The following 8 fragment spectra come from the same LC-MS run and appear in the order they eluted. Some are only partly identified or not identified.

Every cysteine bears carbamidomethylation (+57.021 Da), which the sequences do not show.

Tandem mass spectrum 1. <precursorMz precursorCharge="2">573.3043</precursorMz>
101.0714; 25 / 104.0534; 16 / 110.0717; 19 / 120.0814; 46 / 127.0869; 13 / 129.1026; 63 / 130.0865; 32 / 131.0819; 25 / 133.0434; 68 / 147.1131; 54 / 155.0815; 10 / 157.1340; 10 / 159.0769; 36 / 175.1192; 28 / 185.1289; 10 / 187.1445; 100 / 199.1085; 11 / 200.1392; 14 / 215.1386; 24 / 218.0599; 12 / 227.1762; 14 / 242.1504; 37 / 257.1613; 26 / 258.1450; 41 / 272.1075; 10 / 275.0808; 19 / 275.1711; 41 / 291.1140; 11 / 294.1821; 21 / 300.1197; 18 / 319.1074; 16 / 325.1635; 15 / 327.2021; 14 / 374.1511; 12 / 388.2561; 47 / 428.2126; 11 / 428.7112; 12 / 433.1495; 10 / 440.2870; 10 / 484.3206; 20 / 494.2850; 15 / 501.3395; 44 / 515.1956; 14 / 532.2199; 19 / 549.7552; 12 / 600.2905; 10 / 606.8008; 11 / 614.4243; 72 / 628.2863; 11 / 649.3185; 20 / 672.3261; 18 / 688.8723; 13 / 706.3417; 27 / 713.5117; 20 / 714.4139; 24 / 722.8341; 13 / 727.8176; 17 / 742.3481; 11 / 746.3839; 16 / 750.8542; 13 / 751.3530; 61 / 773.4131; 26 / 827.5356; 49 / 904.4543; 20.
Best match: GALMNEIQAAK - 90%
Labelled peaks: [(147.1131, "y1"), (773.4131, "y7"), (904.4543, "y8"), (242.1504, "b3"), (129.1026, "y1-18"), (130.0865, "y1-17"), (200.1392, "y2-18"), (101.0714, "a2"), (104.0534, "imm M")]

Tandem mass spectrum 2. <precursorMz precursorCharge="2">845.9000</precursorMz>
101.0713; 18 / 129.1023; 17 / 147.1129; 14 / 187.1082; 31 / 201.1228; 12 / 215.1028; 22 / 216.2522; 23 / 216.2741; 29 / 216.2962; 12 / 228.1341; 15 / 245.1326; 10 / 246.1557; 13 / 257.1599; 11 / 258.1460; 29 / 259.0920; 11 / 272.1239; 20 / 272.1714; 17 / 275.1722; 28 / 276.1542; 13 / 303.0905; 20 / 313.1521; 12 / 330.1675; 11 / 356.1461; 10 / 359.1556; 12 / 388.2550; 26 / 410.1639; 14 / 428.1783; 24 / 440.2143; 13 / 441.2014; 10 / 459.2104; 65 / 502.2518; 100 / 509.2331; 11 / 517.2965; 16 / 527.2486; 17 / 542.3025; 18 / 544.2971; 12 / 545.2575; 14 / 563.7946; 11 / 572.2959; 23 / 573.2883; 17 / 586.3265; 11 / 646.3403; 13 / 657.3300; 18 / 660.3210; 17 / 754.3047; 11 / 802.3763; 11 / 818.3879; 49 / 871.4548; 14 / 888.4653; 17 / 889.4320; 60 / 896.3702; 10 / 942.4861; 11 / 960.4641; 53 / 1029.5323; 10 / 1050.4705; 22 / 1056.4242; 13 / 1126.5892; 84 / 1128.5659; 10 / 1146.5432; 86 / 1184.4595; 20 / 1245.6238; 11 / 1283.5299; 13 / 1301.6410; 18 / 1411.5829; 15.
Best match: DVGSSVWAAGTSAPEEK - 99%
Labelled peaks: [(147.1129, "y1"), (276.1542, "y2"), (502.2518, "y4"), (573.2883, "y5"), (660.3210, "y6"), (818.3879, "y8"), (889.4320, "y9"), (960.4641, "y10"), (1146.5432, "y11"), (215.1028, "b2"), (272.1239, "b3"), (359.1556, "b4"), (545.2575, "b6"), (802.3763, "b8"), (129.1023, "y1-18"), (258.1460, "y2-18"), (428.1783, "b5-18"), (527.2486, "b6-18"), (187.1082, "a2"), (259.0920, "EE internal"), (356.1461, "PEE internal")]

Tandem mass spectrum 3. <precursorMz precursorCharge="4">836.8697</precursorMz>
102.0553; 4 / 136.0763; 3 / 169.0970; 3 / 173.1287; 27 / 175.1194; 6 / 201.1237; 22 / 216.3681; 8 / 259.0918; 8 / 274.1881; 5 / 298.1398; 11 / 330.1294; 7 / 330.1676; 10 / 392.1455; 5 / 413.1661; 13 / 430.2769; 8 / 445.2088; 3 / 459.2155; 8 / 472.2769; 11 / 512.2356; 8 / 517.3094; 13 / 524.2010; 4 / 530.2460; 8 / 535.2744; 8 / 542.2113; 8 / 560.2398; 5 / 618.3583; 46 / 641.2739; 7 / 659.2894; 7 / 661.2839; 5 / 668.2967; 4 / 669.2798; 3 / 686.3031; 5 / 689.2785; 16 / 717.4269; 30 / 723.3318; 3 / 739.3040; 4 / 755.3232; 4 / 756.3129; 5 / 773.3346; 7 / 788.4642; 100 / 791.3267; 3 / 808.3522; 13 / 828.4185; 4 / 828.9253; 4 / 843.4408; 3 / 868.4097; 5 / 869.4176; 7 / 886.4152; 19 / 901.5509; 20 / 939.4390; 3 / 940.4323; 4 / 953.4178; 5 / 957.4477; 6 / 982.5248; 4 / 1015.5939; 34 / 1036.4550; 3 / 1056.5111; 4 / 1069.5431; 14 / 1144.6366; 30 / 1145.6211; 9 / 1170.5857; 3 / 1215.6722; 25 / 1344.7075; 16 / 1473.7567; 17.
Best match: GPAESPDEGITTTEGEGECEQTPEELEPVEK - 60%; something else - 40%
Labelled peaks: [(472.2769, "y4"), (843.4408, "y7"), (1069.5431, "y9"), (535.2744, "y9^2"), (1170.5857, "y10"), (953.4178, "b10"), (1036.4550, "b11-18"), (102.0553, "imm E")]
Apparently also in the isolation window: TVEEAENIAVTSGVVR (2+), giving y1 175.1194, b2 201.1237, y2 274.1881, b3 330.1676, y4 430.2769, y5 517.3094, b5 530.2460, y6 618.3583, b6 659.2894, y7 717.4269, b7 773.3346, y8 788.4642, b8 886.4152, y9 901.5509, b9 957.4477, y10 1015.5939, y11 1144.6366, y12 1215.6722, y13 1344.7075, y14 1473.7567

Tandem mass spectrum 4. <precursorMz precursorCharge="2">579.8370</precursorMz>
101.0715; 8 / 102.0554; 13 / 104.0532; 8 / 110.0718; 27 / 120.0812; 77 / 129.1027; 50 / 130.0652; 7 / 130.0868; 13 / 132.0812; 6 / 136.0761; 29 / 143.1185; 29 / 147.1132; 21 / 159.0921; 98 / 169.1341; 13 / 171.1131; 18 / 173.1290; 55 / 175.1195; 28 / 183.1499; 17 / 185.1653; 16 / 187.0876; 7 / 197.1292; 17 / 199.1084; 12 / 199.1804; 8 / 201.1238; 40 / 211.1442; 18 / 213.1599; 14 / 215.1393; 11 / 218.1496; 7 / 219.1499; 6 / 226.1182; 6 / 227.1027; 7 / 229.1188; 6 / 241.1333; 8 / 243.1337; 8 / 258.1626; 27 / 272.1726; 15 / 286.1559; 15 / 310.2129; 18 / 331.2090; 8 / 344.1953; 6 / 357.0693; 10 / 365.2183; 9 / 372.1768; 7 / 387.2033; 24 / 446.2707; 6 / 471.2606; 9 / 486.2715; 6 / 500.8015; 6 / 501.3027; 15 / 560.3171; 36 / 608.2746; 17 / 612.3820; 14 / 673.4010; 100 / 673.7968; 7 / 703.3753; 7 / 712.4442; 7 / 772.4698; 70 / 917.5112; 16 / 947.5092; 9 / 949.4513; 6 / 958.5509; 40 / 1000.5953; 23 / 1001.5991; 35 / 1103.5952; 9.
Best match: SLWVINSALR - 99%
Labelled peaks: [(175.1195, "y1"), (446.2707, "y4"), (560.3171, "y5"), (673.4010, "y6"), (772.4698, "y7"), (958.5509, "y8"), (201.1238, "b2"), (387.2033, "b3"), (486.2715, "b4"), (471.2606, "y8-17^2"), (173.1290, "a2"), (159.0921, "imm W")]

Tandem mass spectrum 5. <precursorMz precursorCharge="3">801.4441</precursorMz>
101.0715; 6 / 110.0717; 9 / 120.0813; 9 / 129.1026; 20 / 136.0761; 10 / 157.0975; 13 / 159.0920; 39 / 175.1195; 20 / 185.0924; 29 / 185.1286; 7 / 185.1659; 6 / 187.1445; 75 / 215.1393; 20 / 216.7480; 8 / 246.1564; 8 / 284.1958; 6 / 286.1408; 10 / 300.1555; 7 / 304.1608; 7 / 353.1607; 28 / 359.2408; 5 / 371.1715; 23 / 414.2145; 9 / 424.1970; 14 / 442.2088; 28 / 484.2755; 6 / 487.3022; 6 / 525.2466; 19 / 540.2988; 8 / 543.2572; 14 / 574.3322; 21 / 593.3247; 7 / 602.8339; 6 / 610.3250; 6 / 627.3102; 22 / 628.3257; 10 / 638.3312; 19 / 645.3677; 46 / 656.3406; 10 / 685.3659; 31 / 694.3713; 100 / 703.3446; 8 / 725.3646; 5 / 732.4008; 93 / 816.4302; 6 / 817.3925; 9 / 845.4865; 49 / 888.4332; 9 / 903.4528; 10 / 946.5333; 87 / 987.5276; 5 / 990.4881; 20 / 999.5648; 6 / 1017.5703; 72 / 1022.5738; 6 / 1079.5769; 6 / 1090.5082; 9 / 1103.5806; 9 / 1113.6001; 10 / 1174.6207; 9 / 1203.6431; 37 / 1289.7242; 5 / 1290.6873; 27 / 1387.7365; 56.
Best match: KMGLVDQLVEPLGPGLKPPEER - 90%
Labelled peaks: [(175.1195, "y1"), (304.1608, "y2"), (627.3102, "y5"), (1022.5738, "y9"), (1079.5769, "y10"), (540.2988, "y10^2"), (1289.7242, "y12"), (645.3677, "y12^2"), (1113.6001, "b10"), (484.2755, "b9-17^2"), (101.0715, "imm Q")]

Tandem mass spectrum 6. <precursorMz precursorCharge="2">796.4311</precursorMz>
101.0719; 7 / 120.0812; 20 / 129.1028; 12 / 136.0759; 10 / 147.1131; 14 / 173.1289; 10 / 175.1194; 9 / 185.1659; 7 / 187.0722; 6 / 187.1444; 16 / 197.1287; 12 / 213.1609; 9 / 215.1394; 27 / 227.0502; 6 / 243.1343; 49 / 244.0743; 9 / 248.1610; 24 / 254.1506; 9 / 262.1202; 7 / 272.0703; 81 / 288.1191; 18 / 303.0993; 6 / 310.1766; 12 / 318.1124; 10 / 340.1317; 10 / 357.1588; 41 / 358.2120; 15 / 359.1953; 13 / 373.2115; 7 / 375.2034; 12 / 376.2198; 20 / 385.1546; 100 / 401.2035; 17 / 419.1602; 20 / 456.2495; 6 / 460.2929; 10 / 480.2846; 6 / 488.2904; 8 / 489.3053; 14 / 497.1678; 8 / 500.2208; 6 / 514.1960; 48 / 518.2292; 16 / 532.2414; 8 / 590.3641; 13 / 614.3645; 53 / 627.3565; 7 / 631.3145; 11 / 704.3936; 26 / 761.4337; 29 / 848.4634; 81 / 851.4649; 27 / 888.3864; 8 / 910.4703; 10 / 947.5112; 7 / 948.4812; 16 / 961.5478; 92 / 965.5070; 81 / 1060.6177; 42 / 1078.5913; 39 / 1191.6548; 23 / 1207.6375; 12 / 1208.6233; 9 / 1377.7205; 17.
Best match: ITGEMVLSFPAGITR - 99%
Labelled peaks: [(175.1194, "y1"), (614.3645, "y6"), (761.4337, "y7"), (848.4634, "y8"), (961.5478, "y9"), (1060.6177, "y10"), (1191.6548, "y11"), (1377.7205, "y13"), (215.1394, "b2"), (401.2035, "b4"), (532.2414, "b5"), (631.3145, "b6"), (197.1287, "b2-18"), (254.1506, "b3-18"), (187.1444, "a2"), (373.2115, "a4"), (288.1191, "TGE internal"), (318.1124, "GEM internal"), (419.1602, "TGEM internal"), (120.0812, "imm F")]

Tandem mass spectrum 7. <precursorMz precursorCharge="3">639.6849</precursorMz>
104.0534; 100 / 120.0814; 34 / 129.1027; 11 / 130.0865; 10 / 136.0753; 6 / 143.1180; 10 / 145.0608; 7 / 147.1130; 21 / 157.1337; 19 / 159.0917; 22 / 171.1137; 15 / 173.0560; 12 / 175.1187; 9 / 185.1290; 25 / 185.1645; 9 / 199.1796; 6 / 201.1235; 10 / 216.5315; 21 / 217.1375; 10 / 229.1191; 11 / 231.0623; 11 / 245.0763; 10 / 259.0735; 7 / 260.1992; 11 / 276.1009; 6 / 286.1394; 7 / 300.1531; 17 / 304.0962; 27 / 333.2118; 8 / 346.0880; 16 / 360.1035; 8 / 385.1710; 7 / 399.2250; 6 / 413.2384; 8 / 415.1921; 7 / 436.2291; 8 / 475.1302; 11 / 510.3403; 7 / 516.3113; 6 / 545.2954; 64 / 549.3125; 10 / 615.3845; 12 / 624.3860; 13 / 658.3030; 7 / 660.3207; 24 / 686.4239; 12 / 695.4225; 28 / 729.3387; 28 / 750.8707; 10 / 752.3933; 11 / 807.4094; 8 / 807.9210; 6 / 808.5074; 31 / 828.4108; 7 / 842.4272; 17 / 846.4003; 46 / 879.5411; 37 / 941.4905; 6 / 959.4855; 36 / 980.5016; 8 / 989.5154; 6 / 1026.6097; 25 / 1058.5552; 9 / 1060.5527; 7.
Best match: VAEVIFPTADSTAVELVR - 90%
Labelled peaks: [(175.1187, "y1"), (516.3113, "y4"), (615.3845, "y5"), (686.4239, "y6"), (989.5154, "y9"), (1060.5527, "y10"), (171.1137, "b2"), (300.1531, "b3"), (399.2250, "b4"), (143.1180, "a2"), (120.0814, "imm F")]
Apparently also in the isolation window: DGMLDDDEFALANHLIK (3+), giving y1 147.1130, b2 173.0560, b3 304.0962, y4 510.3403, y5 624.3860, y6 695.4225, y7 808.5074, y8 879.5411, y9 1026.6097

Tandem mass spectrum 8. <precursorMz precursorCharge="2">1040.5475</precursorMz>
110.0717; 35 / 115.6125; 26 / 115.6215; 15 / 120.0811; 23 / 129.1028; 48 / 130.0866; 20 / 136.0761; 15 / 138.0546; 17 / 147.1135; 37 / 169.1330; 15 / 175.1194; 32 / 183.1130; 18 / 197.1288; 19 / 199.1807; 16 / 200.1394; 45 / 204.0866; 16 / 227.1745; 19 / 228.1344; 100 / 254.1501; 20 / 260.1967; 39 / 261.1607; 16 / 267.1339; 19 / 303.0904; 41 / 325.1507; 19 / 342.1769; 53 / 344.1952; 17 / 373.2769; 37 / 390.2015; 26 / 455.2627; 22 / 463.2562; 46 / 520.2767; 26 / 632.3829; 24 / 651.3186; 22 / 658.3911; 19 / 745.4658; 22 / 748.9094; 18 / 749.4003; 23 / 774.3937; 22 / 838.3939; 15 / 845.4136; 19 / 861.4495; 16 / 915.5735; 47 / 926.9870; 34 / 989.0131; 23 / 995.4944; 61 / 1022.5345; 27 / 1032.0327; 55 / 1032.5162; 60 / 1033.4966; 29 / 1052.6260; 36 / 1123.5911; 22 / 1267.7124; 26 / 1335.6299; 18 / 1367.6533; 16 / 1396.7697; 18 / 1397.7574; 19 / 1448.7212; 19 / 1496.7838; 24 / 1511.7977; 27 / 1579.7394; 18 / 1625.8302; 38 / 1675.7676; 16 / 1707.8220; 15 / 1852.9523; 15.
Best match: NLNLNDESQHGLLMQLLK - 99%
Labelled peaks: [(147.1135, "y1"), (260.1967, "y2"), (373.2769, "y3"), (632.3829, "y5"), (745.4658, "y6"), (915.5735, "y8"), (1052.6260, "y9"), (1267.7124, "y11"), (1396.7697, "y12"), (1511.7977, "y13"), (1625.8302, "y14"), (1852.9523, "y16"), (926.9870, "y16^2"), (228.1344, "b2"), (342.1769, "b3"), (455.2627, "b4"), (1335.6299, "b12"), (1448.7212, "b13"), (1579.7394, "b14"), (1707.8220, "b15"), (129.1028, "y1-18"), (130.0866, "y1-17"), (861.4495, "y15-17^2"), (325.1507, "b3-17"), (845.4136, "b15-18^2"), (200.1394, "a2"), (1032.0327, "precursor-17^2"), (199.1807, "LL-28 internal"), (227.1745, "LL internal"), (110.0717, "imm H")]

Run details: This one is from Homo sapiens. The sample: material: brain tissue; clinical group: idiopathic Parkinson's disease. The protein sample was treated with trypsin for digestion. Fragmentation by HCD; spectra measured on Q Exactive HF.